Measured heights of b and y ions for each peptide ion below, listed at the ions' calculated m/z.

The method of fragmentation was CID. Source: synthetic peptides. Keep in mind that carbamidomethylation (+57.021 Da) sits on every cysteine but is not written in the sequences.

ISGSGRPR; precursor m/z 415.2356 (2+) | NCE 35
175.119(17.0) y1
201.123(20.0) b2
243.151(4.0) y4++
258.145(3.0) b3
272.172(41.0) y2
286.667(7.0) y5++
315.178(46.0) y6++
328.180(3.0) b7++
345.177(4.0) b4
358.694(100.0) y7++
402.198(4.0) b5
428.273(16.0) y3
485.294(9.0) y4
558.299(29.0) b6
572.326(6.0) y5
629.348(29.0) y6
655.352(8.0) b7
716.380(29.0) y7

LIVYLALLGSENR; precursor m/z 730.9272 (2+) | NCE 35
289.162(5.0) y2
326.244(1.0) b3
418.204(7.0) y3
489.307(3.0) b4
505.237(37.0) y4
562.258(100.0) y5
602.391(7.0) b5
617.843(1.0) y11++
673.428(14.0) b6
674.385(4.0) y12++
675.342(19.0) y6
786.512(33.0) b7
788.426(12.0) y7
859.463(10.0) y8
899.596(76.0) b8
956.618(32.0) b9
972.547(4.0) y9
1043.650(7.0) b10
1135.611(4.0) y10
1172.693(1.0) b11
1234.679(3.0) y11

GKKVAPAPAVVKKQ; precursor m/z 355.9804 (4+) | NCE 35
147.076(3.0) y1
186.124(3.0) b2
242.666(19.0) b5++
251.671(4.0) y4++
257.169(6.0) y7+++
274.173(1.0) b9+++
275.171(2.0) y2
291.192(3.0) b6++
301.205(3.0) y5++
307.196(5.0) b10+++
313.199(100.0) y9+++
326.711(17.0) b7++
336.724(10.0) y6++
340.218(5.0) b11+++
375.237(5.0) b8++
385.250(72.0) y7++
403.266(8.0) y3
410.756(18.0) b9++
412.599(9.0) y12+++
413.287(8.0) b4
420.769(18.0) y8++
425.615(11.0) b13+++
455.298(3.0) y13+++
460.290(15.0) b10++
469.295(68.0) y9++
484.324(15.0) b5
502.335(12.0) y4
504.814(5.0) y10++
554.348(2.0) y11++
601.403(4.0) y5
652.414(4.0) b7
672.440(2.0) y6
769.493(5.0) y7

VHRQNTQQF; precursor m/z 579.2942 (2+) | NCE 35
237.135(11.0) b2
294.145(7.0) y2
393.236(4.0) b3
422.203(2.0) y3
432.725(9.0) b7++
461.230(7.0) y7++
496.755(100.0) b8++
521.294(7.0) b4
523.251(2.0) y4
529.760(18.0) y8++
635.337(6.0) b5
736.385(7.0) b6
765.353(3.0) y6
864.443(25.0) b7
921.454(23.0) y7

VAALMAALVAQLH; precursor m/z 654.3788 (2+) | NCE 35
242.150(5.0) b3
269.161(10.0) y2
355.234(5.0) b4
397.219(47.0) y3
468.257(100.0) y4
486.274(13.0) b5
557.312(18.0) b6
567.325(66.0) y5
569.326(4.0) y11++
628.349(24.0) b7
680.409(33.0) y6
741.433(58.0) b8
751.446(37.0) y7
822.483(45.0) y8
840.501(87.0) b9
911.538(74.0) b10
953.524(28.0) y9
1039.597(9.0) b11
1066.608(7.0) y10
1137.645(3.0) y11
1152.681(20.0) b12

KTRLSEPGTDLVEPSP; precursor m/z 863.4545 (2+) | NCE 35
300.155(25.0) y3
386.251(3.0) b3
429.198(8.0) y4
485.769(1.0) b9++
499.335(2.0) b4
543.283(3.0) b10++
586.367(4.0) b5
599.825(3.0) b11++
641.350(11.0) y6
649.359(10.0) b12++
713.880(59.0) b13++
715.410(64.0) b6
748.883(6.0) y14++
756.377(12.0) y7
762.407(16.0) b14++
799.407(16.0) y15++
805.923(100.0) b15++
812.462(5.0) b7
970.532(4.0) b9
1011.499(43.0) y10
1085.559(29.0) b10
1140.542(2.0) y11
1198.643(10.0) b11
1227.574(1.0) y12
1297.711(35.0) b12
1426.754(80.0) b13
1496.759(1.0) y14
1597.807(2.0) y15

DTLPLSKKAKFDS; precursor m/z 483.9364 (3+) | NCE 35
217.082(5.0) b2
284.142(4.0) y5++
412.237(4.0) y7++
455.753(4.0) y8++
477.785(2.0) b9++
560.822(100.0) y10++
567.277(2.0) y5
617.364(34.0) y11++
667.888(2.0) y12++
672.880(6.0) b12++

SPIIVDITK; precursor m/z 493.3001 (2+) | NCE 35
185.092(15.0) b2
238.639(3.0) y4++
248.160(4.0) y2
298.176(35.0) b3
361.245(13.0) y3
401.258(43.0) y7++
411.260(35.0) b4
449.784(55.0) y8++
476.271(27.0) y4
510.329(7.0) b5
575.340(100.0) y5
625.356(8.0) b6
688.424(93.0) y6
738.440(2.0) b7
801.508(47.0) y7
839.487(3.0) b8

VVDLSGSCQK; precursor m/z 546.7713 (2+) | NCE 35
199.144(18.0) b2
275.171(2.0) y2
314.171(24.0) b3
427.255(18.0) b4
435.202(8.0) y3
447.703(5.0) y8++
497.237(23.0) y9++
514.287(26.0) b5
522.234(10.0) y4
571.309(5.0) b6
579.255(52.0) y5
658.341(4.0) b7
666.288(64.0) y6
779.372(19.0) y7
818.371(2.0) b8
894.399(100.0) y8
946.430(7.0) b9
993.467(4.0) y9

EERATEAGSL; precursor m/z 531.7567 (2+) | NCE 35
219.134(18.0) y2
276.155(12.0) y3
347.193(20.0) y4
415.194(10.0) b3
466.209(100.0) b9++
467.235(7.0) y9++
476.235(30.0) y5
486.231(8.0) b4
577.283(1.0) y6
587.278(7.0) b5
648.320(8.0) y7
716.321(23.0) b6
787.358(19.0) b7
804.421(5.0) y8
844.380(30.0) b8
931.412(12.0) b9
933.464(1.0) y9

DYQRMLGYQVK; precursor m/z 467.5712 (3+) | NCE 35
147.113(3.0) y1
187.624(3.0) y3++
246.181(2.0) y2
269.155(1.0) y4++
279.098(10.0) b2
282.132(3.0) b4++
297.666(2.0) y5++
347.652(11.0) b5++
354.208(5.0) y6++
374.240(8.0) y3
404.195(42.0) b6++
407.156(4.0) b3
419.728(3.0) y7++
432.705(13.0) b7++
497.779(12.0) y8++
514.237(4.0) b8++
537.303(13.0) y4
561.808(68.0) y9++
578.266(5.0) b9++
594.325(100.0) y5
627.800(8.0) b10++
643.340(3.0) y10++
694.298(16.0) b5
707.409(11.0) y6
807.382(2.0) b6
838.449(1.0) y7

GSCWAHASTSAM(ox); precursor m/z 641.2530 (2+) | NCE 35
237.090(18.0) y2
305.091(2.0) b3
324.122(18.0) y3
360.653(1.0) y7++
396.171(1.0) y8++
425.170(23.0) y4
429.172(4.0) b8++
479.695(1.0) b9++
489.211(3.0) y9++
491.171(4.0) b4
512.202(16.0) y5
523.211(9.0) b10++
558.730(17.0) b11++
562.208(10.0) b5
569.226(33.0) y10++
583.239(22.0) y6
612.742(12.0) y11++
699.267(17.0) b6
720.298(19.0) y7
770.304(24.0) b7
791.335(19.0) y8
857.336(42.0) b8
958.384(43.0) b9
977.415(15.0) y9
1045.416(40.0) b10
1116.453(100.0) b11

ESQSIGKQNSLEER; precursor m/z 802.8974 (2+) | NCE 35
304.162(9.1) y2
432.173(2.3) b4
433.204(6.8) y3
530.773(6.8) y9++
546.288(4.5) y4
587.315(4.5) y10++
630.831(11.4) y11++
633.320(9.1) y5
694.860(4.5) y12++
730.373(6.8) b7
738.376(34.1) y13++
747.363(25.0) y6
858.432(18.2) b8
875.422(36.4) y7
1003.517(15.9) y8
1060.538(100.0) y9
1173.622(13.6) y10
1260.654(11.4) y11
1301.633(4.5) b12
1430.676(4.5) b13

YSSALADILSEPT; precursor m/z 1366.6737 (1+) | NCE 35
593.293(1.3) b6
659.361(1.3) y6
708.320(5.3) b7
774.388(2.7) y7
821.404(12.0) b8
845.425(4.0) y8
934.488(25.3) b9
1021.520(6.7) b10
1150.563(100.0) b11
1203.610(2.7) y12
1247.615(6.7) b12